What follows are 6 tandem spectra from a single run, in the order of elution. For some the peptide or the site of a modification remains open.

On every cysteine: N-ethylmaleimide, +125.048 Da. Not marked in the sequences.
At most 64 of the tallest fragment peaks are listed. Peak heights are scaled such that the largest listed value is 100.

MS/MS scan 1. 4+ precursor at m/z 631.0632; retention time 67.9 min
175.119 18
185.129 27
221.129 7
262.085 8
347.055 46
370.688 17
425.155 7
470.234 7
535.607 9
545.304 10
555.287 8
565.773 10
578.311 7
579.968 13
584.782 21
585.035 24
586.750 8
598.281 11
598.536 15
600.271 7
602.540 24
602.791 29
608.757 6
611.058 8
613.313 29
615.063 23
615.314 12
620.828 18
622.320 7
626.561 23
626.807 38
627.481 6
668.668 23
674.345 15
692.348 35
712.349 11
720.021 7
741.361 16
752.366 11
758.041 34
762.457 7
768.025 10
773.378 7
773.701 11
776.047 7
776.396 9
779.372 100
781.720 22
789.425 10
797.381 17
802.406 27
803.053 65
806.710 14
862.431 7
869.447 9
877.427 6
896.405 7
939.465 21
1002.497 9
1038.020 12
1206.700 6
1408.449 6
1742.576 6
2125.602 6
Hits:
1. LANM[Oxidation]AHESVKENQLHQELQER picked at isotope +1	98%
Modifications: oxidation on M4 | Source protein: Putative ATP-dependent RNA helicase BoYb (BoYb, Q9VNP5) | Neutral mass: 2520.224 Da (M+1 peak)
Explained peaks:
175.119 18 y1
185.129 27 b2
221.129 7 ?
262.085 8 internal NM[Oxidation]
347.055 46 ?
370.688 17 ?
425.155 7 ?
470.234 7 y7(2+)
535.607 9 ?
545.304 10 y4
555.287 8 ?
565.773 10 ?
578.311 7 ?
579.968 13 y14(3+)
584.782 21 y19(4+)
585.035 24 y19(4+) 13C
586.750 8 ?
598.281 11 ?
598.536 15 ?
600.271 7 ?
602.540 24 y20(4+)
602.791 29 y20(4+) 13C
608.757 6 ?
611.058 8 ?
613.313 29 ?
615.063 23 ?
615.314 12 ?
620.828 18 ?
622.320 7 ?
626.561 23 parent-17(4+)
626.807 38 parent-17(4+) 13C
627.481 6 ?
668.668 23 y16(3+)
674.345 15 y5
692.348 35 y17(3+)
712.349 11 y11(2+)
720.021 7 ?
741.361 16 y18(3+)
752.366 11 ?
758.041 34 ?
762.457 7 ?
768.025 10 ?
773.378 7 ?
773.701 11 ?
776.047 7 ?
776.396 9 y12(2+)
779.372 100 y19(3+)
781.720 22 ?
789.425 10 ?
797.381 17 ?
802.406 27 y6
803.053 65 y20(3+)
806.710 14 ?
862.431 7 ?
869.447 9 y14(2+)
877.427 6 ?
896.405 7 ?
939.465 21 y7
1002.497 9 y16(2+)
1038.020 12 y17(2+)
1206.700 6 ?
1408.449 6 ?
1742.576 6 ?
2125.602 6 ?

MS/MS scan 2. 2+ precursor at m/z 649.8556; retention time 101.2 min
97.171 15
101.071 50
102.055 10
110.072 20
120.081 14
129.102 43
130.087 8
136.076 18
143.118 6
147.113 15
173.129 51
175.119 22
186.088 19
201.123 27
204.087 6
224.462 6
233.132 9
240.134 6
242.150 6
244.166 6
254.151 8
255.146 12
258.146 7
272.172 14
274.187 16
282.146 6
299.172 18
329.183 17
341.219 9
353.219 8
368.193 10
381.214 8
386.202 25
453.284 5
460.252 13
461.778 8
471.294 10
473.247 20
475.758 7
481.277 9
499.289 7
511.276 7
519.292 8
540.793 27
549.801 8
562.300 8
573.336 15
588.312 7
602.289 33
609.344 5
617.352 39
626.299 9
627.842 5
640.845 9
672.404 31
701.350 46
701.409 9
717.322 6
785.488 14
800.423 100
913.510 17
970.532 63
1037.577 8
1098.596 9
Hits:
1. M[Oxidation]LDHLVISTPR picked at isotope +1	90%
Modifications: oxidation on M1 | Neutral mass: 1297.697 Da (M+1 peak)
Explained peaks:
97.171 15 ?
101.071 50 ?
102.055 10 ?
110.072 20 imm. H
120.081 14 ?
129.102 43 ?
130.087 8 ?
136.076 18 ?
143.118 6 ?
147.113 15 ?
173.129 51 ?
175.119 22 y1
186.088 19 ?
201.123 27 ?
204.087 6 ?
224.462 6 ?
233.132 9 a2
240.134 6 ?
242.150 6 ?
244.166 6 ?
254.151 8 ?
255.146 12 y2-17
258.146 7 ?
272.172 14 y2
274.187 16 ?
282.146 6 ?
299.172 18 ?
329.183 17 ?
341.219 9 ?
353.219 8 ?
368.193 10 ?
381.214 8 ?
386.202 25 ?
453.284 5 ?
460.252 13 y4
461.778 8 y8(2+)
471.294 10 ?
473.247 20 ?
475.758 7 ?
481.277 9 ?
499.289 7 ?
511.276 7 ?
519.292 8 y9(2+)
540.793 27 ?
549.801 8 ?
562.300 8 b10(2+)
573.336 15 y5
588.312 7 ?
602.289 33 ?
609.344 5 ?
617.352 39 parent-64(2+)
626.299 9 b5
627.842 5 ?
640.845 9 ?
672.404 31 y6
701.350 46 ?
701.409 9 ?
717.322 6 ?
785.488 14 y7
800.423 100 ?
913.510 17 ?
970.532 63 ?
1037.577 8 y9
1098.596 9 ?

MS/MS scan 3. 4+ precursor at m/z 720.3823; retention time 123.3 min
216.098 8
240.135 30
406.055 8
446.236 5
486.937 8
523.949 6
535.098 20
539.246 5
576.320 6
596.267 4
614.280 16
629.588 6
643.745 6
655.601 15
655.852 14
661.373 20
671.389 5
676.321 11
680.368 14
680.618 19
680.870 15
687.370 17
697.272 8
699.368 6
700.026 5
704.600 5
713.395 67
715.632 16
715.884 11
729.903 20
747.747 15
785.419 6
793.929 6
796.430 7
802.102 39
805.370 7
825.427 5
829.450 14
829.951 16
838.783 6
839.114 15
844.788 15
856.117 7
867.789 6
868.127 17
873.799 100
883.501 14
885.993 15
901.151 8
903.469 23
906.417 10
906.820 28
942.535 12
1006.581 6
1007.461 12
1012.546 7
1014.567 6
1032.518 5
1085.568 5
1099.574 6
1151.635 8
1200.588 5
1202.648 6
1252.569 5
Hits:
1. GTVSQ[Deamidated]YNDKLLAQHGIHAERPPFGIK picked at isotope +1	45%
2. GTVSQYN[Deamidated]DKLLAQHGIHAERPPFGIK picked at isotope +1	25%
3. GTVSQYNDKLLAQHGIHAERPPFGIK picked at isotope +2	15%
Source protein: Nuclear pore membrane glycoprotein 210 (Gp210, A1Z6H7) | Neutral mass: 2877.500 Da (M+1 peak)
Explained peaks under the best match:
216.098 8 ?
240.135 30 b3-18
406.055 8 ?
446.236 5 ?
486.937 8 y13(3+)
523.949 6 ?
535.098 20 ?
539.246 5 ?
576.320 6 y10(2+)
596.267 4 ?
614.280 16 ?
629.588 6 ?
643.745 6 ?
655.601 15 ?
655.852 14 ?
661.373 20 y12(2+)
671.389 5 y18(3+)
676.321 11 ?
680.368 14 ?
680.618 19 y24(4+)
680.870 15 y24(4+) 13C
687.370 17 ?
697.272 8 ?
699.368 6 ?
700.026 5 ?
704.600 5 ?
713.395 67 ?
715.632 16 parent-18(4+)
715.884 11 parent-18(4+) 13C
729.903 20 y13(2+)
747.747 15 y20(3+)
785.419 6 y14-17(2+)
793.929 6 y14(2+)
796.430 7 ?
802.102 39 y21(3+)
805.370 7 ?
825.427 5 ?
829.450 14 y15(2+)
829.951 16 y15(2+) 13C
838.783 6 ?
839.114 15 ?
844.788 15 ?
856.117 7 ?
867.789 6 ?
868.127 17 ?
873.799 100 ?
883.501 14 ?
885.993 15 y16(2+)
901.151 8 ?
903.469 23 ?
906.417 10 ?
906.820 28 ?
942.535 12 y17(2+)
1006.581 6 y18(2+)
1007.461 12 ?
1012.546 7 ?
1014.567 6 y9
1032.518 5 b19(2+)
1085.568 5 ?
1099.574 6 ?
1151.635 8 y10
1200.588 5 ?
1202.648 6 y21(2+)
1252.569 5 ?

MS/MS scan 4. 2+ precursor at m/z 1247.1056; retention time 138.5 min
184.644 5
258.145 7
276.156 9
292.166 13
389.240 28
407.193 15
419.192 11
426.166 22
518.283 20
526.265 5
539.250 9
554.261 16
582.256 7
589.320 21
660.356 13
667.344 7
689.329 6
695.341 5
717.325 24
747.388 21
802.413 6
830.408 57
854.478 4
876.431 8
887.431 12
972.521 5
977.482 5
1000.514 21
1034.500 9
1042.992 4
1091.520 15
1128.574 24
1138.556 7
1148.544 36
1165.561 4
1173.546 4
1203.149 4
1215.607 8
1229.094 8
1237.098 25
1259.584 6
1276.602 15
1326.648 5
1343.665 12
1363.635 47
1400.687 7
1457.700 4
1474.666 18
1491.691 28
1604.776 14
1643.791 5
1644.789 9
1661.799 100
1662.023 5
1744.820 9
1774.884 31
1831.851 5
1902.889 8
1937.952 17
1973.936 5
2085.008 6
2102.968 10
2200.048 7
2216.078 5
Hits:
1. YKDFYIGLQSQGGGTESAAELEK picked at isotope +2	99%
Modifications: none | Source protein: Nucleoprotein TPR (Mgtor, A1Z8P9) | Neutral mass: 2492.197 Da (M+2 peak)
Explained peaks:
184.644 5 ?
258.145 7 y2-18
276.156 9 y2
292.166 13 b2
389.240 28 y3
407.193 15 b3
419.192 11 ?
426.166 22 internal DFY
518.283 20 y4
526.265 5 a4
539.250 9 internal DFYI
554.261 16 b4
582.256 7 ?
589.320 21 y5
660.356 13 y6
667.344 7 ?
689.329 6 a5
695.341 5 ?
717.325 24 b5
747.388 21 y7
802.413 6 a6
830.408 57 b6
854.478 4 ?
876.431 8 y8
887.431 12 b7
972.521 5 a8
977.482 5 y9
1000.514 21 b8
1034.500 9 y10
1042.992 4 ?
1091.520 15 y11
1128.574 24 b9
1138.556 7 ?
1148.544 36 y12
1165.561 4 ?
1173.546 4 ?
1203.149 4 ?
1215.607 8 b10
1229.094 8 ?
1237.098 25 parent-18(2+)
1259.584 6 y13-17
1276.602 15 y13
1326.648 5 b11-17
1343.665 12 b11
1363.635 47 y14
1400.687 7 b12
1457.700 4 b13
1474.666 18 y15-17
1491.691 28 y15
1604.776 14 y16
1643.791 5 y17-18
1644.789 9 y17-18 13C
1661.799 100 y17
1662.023 5 ?
1744.820 9 b16
1774.884 31 y18
1831.851 5 b17
1902.889 8 b18
1937.952 17 y19
1973.936 5 b19
2085.008 6 y20
2102.968 10 b20
2200.048 7 y21
2216.078 5 ?

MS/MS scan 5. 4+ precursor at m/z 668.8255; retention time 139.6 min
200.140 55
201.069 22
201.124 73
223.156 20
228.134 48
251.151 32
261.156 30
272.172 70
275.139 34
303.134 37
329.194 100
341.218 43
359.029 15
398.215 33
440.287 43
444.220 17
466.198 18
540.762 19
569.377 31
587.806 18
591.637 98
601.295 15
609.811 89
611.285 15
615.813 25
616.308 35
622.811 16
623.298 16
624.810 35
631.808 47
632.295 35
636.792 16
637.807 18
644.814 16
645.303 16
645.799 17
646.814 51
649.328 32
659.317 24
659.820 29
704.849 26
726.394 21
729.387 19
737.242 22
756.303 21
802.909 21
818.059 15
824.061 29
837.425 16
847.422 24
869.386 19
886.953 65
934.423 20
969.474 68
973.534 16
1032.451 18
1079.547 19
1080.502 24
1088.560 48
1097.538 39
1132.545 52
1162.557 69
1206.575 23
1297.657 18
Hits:
1. SIEM[Oxidation]LKEVCAQ[Deamidated]SLQDQTNLHNK picked at isotope +1	60%
2. SIEM[Oxidation]LKEVCAQSLQDQTNLHNK picked at isotope +2	25%
Source protein: Microtubule dependent motor protein (Klp61F, Q0PQ31) | Neutral mass: 2671.273 Da (M+1 peak)
Explained peaks under the best match:
200.140 55 ?
201.069 22 ?
201.124 73 b2
223.156 20 ?
228.134 48 ?
251.151 32 ?
261.156 30 y2
272.172 70 ?
275.139 34 ?
303.134 37 ?
329.194 100 ?
341.218 43 ?
359.029 15 ?
398.215 33 y3
440.287 43 ?
444.220 17 ?
466.198 18 ?
540.762 19 y9-17(2+)
569.377 31 ?
587.806 18 ?
591.637 98 ?
601.295 15 ?
609.811 89 ?
611.285 15 ?
615.813 25 ?
616.308 35 ?
622.811 16 ?
623.298 16 b10(2+)
624.810 35 ?
631.808 47 ?
632.295 35 ?
636.792 16 ?
637.807 18 ?
644.814 16 ?
645.303 16 ?
645.799 17 ?
646.814 51 y21(4+)
649.328 32 y11(2+)
659.317 24 ?
659.820 29 ?
704.849 26 y12-18(2+)
726.394 21 y6
729.387 19 ?
737.242 22 ?
756.303 21 ?
802.909 21 ?
818.059 15 ?
824.061 29 ?
837.425 16 y7-17
847.422 24 b7
869.386 19 ?
886.953 65 ?
934.423 20 ?
969.474 68 y8
973.534 16 ?
1032.451 18 ?
1079.547 19 ?
1080.502 24 y9-17
1088.560 48 ?
1097.538 39 y9
1132.545 52 ?
1162.557 69 y19-18(2+)
1206.575 23 ?
1297.657 18 y11

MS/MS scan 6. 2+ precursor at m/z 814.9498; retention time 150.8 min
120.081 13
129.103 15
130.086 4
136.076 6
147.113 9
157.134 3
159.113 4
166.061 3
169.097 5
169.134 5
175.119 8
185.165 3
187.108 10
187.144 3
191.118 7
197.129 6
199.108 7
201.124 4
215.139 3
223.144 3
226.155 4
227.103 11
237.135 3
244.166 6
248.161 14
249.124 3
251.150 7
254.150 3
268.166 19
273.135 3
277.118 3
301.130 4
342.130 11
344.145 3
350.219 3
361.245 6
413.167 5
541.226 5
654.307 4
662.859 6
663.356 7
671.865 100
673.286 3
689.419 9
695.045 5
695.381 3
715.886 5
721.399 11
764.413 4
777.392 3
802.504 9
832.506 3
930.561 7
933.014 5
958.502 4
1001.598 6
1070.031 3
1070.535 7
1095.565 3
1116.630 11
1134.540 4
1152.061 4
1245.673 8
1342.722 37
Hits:
1. VSVPEDAQLNTLITK picked at isotope +1	99%
Modifications: none | Source protein: Fat-like cadherin-related tumor suppressor homolog (kug, Q9VW71) | Neutral mass: 1627.885 Da (M+1 peak)
Explained peaks:
120.081 13 ?
129.103 15 y1-18
130.086 4 y1-17
136.076 6 ?
147.113 9 y1
157.134 3 ?
159.113 4 a2
166.061 3 ?
169.097 5 b2-18
169.134 5 internal VP-28
175.119 8 ?
185.165 3 ?
187.108 10 b2
187.144 3 internal TL-28
191.118 7 ?
197.129 6 internal VP
199.108 7 internal PE-28
201.124 4 ?
215.139 3 internal TL
223.144 3 ?
226.155 4 ?
227.103 11 internal PE
237.135 3 ?
244.166 6 ?
248.161 14 y2
249.124 3 ?
251.150 7 ?
254.150 3 ?
268.166 19 b3-18
273.135 3 ?
277.118 3 ?
301.130 4 ?
342.130 11 internal PED
344.145 3 ?
350.219 3 ?
361.245 6 y3
413.167 5 internal PEDA
541.226 5 internal PEDAQ
654.307 4 internal PEDAQL
662.859 6 y12-18(2+)
663.356 7 y12-17(2+)
671.865 100 y12(2+)
673.286 3 ?
689.419 9 y6
695.045 5 ?
695.381 3 ?
715.886 5 ?
721.399 11 y13(2+)
764.413 4 ?
777.392 3 ?
802.504 9 y7
832.506 3 ?
930.561 7 y8
933.014 5 ?
958.502 4 ?
1001.598 6 y9
1070.031 3 ?
1070.535 7 ?
1095.565 3 ?
1116.630 11 y10
1134.540 4 ?
1152.061 4 ?
1245.673 8 y11
1342.722 37 y12

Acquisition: The sample was prepared from Drosophila melanogaster. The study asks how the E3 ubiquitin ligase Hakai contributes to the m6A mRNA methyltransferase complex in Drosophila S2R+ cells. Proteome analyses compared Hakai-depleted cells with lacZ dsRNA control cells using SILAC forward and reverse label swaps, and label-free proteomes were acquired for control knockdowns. Conditions of this sample: strain: S2R+; material: cells; genotype: control knockdown (lacZ dsRNA). Peptides were produced with trypsin as the protease. Fragmentation: HCD; instrument: Q Exactive Plus.